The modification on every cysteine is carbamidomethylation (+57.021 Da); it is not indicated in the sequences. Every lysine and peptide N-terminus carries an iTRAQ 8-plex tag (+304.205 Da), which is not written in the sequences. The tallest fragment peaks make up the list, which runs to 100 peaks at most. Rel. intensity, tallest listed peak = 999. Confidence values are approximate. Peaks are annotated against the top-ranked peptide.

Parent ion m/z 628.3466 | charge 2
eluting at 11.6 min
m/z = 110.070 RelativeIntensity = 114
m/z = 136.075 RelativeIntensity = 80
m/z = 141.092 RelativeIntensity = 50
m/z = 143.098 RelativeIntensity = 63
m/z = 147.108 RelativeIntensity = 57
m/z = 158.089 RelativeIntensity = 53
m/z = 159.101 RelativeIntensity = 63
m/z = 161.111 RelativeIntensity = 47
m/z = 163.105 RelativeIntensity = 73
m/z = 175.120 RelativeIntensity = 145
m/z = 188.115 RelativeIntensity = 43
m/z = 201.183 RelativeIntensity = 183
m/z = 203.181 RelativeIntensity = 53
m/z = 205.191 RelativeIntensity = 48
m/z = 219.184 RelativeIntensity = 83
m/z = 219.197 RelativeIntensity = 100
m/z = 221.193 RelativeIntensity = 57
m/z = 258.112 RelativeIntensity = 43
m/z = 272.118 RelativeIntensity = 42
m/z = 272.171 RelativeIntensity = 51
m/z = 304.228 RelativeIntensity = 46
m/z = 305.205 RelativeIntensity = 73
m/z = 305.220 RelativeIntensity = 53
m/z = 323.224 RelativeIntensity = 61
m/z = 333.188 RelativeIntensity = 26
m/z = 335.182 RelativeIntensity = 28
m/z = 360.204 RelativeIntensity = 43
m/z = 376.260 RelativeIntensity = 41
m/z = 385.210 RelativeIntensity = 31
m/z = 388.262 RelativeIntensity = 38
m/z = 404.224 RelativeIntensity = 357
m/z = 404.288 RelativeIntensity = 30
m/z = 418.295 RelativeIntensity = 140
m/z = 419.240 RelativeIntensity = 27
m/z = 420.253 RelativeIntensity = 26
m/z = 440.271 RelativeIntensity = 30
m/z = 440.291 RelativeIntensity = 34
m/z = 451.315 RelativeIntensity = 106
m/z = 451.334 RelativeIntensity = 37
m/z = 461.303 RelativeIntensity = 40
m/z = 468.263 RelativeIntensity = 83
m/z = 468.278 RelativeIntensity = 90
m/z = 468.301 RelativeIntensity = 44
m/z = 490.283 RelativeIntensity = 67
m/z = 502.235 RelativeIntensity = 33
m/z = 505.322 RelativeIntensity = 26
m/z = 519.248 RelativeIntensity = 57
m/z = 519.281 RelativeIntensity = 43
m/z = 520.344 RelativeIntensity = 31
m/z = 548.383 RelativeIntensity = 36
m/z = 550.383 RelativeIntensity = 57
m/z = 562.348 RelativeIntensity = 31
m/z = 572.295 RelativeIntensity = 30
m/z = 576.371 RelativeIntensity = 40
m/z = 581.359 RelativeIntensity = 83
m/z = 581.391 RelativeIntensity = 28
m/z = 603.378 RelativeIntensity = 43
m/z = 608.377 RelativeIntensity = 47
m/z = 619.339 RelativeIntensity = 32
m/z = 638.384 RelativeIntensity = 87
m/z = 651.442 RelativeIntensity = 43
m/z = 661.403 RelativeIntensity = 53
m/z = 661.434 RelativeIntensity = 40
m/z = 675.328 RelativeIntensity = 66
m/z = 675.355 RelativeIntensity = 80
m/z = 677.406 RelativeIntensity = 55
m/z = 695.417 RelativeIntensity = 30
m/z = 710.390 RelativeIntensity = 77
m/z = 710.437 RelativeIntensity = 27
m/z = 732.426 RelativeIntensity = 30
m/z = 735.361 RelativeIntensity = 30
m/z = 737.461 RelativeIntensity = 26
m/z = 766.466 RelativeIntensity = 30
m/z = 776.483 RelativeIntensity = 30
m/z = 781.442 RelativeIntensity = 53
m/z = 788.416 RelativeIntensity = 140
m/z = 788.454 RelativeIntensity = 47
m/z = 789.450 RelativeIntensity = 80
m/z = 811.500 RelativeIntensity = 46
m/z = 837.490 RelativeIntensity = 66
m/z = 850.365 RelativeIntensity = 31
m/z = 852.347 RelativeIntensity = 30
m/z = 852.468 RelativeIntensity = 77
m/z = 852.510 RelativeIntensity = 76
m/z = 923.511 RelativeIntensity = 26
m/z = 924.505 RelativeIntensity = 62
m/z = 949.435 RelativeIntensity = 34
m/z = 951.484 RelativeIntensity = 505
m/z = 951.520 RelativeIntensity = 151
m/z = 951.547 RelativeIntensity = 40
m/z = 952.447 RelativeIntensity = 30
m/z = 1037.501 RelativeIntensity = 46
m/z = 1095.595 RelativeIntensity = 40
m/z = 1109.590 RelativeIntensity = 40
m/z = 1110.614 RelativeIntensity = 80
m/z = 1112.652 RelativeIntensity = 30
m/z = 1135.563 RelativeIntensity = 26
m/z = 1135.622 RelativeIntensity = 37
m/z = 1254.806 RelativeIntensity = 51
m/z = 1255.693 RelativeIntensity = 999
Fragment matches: [(175.120, "y1 +R"), (333.188, "y3 +SA"), (404.224, "y4 +A"), (519.248, "y5 +N(deam)"), (675.355, "y7 +GV"), (788.416, "y8 +L"), (468.278, "b1 +Y"), (581.359, "b2 +L"), (638.384, "b3 +G"), (737.461, "b4 +V"), (852.468, "b5 +N(deam)"), (923.511, "b6 +A"), (158.089, "y1-NH3"), (502.235, "y5-NH3"), (619.339, "prec-H2O++"), (1255.693, "prec"), (136.075, "immonium Y")]
Candidates:
* YLGVN(deam)ASAR | 0.99
Modifications: deamidation on N5 | Monoisotopic mass: 1254.6875 Da | Precursor error: -7.0 ppm | Explained intensity: 33% | Neutral mass: 1254.679 Da | Order taken from the database: S7-A8

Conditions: Species of origin: Arachis hypogaea. Sample details: run type: fraction series; material: shell; extract: high-pH reversed-phase peptide fraction; itraq channels: mixed treatment conditions. Digestion protease: trypsin. What were the spectra measured on? TripleTOF 5600.